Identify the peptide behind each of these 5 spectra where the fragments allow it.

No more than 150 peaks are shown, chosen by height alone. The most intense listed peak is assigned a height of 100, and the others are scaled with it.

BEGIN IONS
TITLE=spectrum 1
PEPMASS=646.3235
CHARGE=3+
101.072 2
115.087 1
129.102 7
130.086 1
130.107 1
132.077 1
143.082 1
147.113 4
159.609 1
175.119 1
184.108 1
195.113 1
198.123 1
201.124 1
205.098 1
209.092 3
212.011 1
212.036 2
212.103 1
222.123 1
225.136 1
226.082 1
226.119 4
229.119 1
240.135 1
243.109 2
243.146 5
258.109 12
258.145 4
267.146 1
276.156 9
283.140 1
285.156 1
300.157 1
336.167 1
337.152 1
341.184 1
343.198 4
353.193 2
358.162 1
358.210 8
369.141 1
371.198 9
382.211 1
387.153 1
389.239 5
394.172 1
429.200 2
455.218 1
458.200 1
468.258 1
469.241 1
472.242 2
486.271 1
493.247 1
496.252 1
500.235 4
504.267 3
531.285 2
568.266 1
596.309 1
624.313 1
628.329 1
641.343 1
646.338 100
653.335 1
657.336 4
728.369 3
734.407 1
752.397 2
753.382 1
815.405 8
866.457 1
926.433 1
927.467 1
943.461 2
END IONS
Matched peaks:
* 147.113 = y1
* 358.210 = y3
* 486.271 = y4
* 657.336 = y6
* 728.369 = y7
* 815.405 = y8
* 943.461 = y9
* 472.242 = y9^2
* 243.146 = b2
* 371.198 = b3
* 468.258 = b4
* 596.309 = b5
* 653.335 = b6
* 752.397 = b7
* 866.457 = b8
* 129.102 = y1-H2O
* 130.086 = y1-NH3
* 341.184 = y3-NH3
* 469.241 = y4-NH3
* 926.433 = y9-NH3
* 225.136 = b2-H2O
* 226.119 = b2-NH3
* 353.193 = b3-H2O
* 734.407 = b7-H2O
* 184.108 = internal PN-CO
* 212.103 = internal PN
* 243.109 = internal NQ
* 283.140 = internal PQG
* 285.156 = internal QGV
* 382.211 = internal PQGV
* 458.200 = internal NQQS
* 496.252 = internal PQGVN
* 624.313 = internal PQGVNQ
* 101.072 = immonium Q
* 130.107 = y1-H2O M+1
Best candidate: NKQPQGVNQQSAGNQPNK [firm]

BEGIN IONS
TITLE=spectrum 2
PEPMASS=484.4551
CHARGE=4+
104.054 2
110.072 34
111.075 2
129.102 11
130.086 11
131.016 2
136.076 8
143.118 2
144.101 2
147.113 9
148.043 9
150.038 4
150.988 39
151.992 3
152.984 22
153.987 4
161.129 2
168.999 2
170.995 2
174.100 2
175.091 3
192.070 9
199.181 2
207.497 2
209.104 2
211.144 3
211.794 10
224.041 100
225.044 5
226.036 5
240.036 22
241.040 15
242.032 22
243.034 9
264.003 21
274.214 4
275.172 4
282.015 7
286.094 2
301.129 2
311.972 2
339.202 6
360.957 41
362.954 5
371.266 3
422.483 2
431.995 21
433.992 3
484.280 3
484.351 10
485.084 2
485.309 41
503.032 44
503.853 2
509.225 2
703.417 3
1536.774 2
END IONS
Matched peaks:
* 147.113 = y1
* 129.102 = y1-H2O
* 130.086 = y1-NH3
* 104.054 = immonium M
* 136.076 = immonium Y
Best candidate: MMSAYAETYPM[Oxidation]YGFEK [speculative]; M[Oxidation]MSAYAETYPMYGFEK [speculative]; MM[Oxidation]SAYAETYPMYGFEK [speculative]
Positional isomers that this scan does not fully resolve.

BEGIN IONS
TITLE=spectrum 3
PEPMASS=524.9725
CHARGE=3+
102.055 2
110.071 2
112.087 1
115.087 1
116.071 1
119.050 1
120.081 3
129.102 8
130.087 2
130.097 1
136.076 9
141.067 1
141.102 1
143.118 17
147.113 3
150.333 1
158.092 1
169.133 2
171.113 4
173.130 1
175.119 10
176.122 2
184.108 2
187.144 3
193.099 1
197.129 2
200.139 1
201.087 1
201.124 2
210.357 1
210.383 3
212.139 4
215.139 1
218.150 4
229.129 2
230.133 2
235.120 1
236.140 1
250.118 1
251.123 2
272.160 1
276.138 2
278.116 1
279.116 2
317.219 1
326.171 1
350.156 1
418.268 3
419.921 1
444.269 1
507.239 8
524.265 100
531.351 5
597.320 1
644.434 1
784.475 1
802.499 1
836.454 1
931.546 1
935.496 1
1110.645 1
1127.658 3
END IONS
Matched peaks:
* 147.113 = y1
* 218.150 = y2
* 317.219 = y3
* 418.268 = y4
* 531.351 = y5
* 644.434 = y6
* 802.499 = y8
* 931.546 = y9
* 171.113 = b2
* 129.102 = y1-H2O
* 130.087 = y1-NH3
* 200.139 = y2-H2O
* 201.124 = y2-NH3
* 1110.645 = y11-NH3
* 143.118 = a2
* 272.160 = internal GTI
* 326.171 = internal PVE
* 102.055 = immonium E
Best candidate: AVM[Oxidation]KPVEGTILTVAK [firm]

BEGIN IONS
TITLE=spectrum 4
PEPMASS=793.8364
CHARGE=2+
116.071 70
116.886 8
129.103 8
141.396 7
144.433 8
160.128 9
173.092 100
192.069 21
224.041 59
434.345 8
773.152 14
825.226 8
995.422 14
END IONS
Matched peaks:
* 116.071 = y1
* 173.092 = y2
* 995.422 = b9
Best candidate: KSSDGEYEVSC[+71.0371]GTGP [tentative]

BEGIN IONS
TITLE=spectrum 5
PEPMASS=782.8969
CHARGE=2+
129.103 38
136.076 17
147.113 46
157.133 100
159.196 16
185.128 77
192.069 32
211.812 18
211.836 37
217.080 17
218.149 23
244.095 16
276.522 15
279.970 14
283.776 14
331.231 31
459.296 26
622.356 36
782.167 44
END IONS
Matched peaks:
* 147.113 = y1
* 218.149 = y2
* 331.231 = y3
* 459.296 = y4
* 622.356 = y5
* 185.128 = b2
* 129.103 = y1-H2O
* 157.133 = a2
* 217.080 = internal TD
* 244.095 = internal EN
* 136.076 = immonium Y
Best candidate: LAGTDEENIYQLAK [good]

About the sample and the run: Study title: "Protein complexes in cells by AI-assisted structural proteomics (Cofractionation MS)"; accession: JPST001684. Species: Bacillus subtilis subsp. subtilis str. 168. Enzymatic digestion was performed using trypsin. Measurements were performed with Q Exactive as the instrument.